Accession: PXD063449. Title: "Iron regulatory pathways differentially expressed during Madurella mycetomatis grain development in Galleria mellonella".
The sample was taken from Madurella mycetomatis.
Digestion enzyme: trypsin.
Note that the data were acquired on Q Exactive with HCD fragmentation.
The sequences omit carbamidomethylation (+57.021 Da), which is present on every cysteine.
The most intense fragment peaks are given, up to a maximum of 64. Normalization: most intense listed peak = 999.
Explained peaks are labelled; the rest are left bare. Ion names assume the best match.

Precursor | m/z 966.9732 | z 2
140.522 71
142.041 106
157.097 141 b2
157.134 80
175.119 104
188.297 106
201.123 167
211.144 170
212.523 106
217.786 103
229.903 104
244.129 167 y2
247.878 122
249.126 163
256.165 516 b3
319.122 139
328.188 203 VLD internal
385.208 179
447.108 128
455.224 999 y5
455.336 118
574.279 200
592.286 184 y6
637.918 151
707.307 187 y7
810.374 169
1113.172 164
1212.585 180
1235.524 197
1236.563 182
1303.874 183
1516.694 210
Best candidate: GVVLDLTNWLDDHPGGPQ
Match confidence: 90%
Competing matches: none close
Monoisotopic mass: 1931.9377 Da
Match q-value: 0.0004
Protein: fumarate reductase (NADH) (MMYC01_206664, A0A175VVK1)
Species: Madurella mycetomatis
Neutral mass: 1931.932 Da
Termini: one end was not made by the enzyme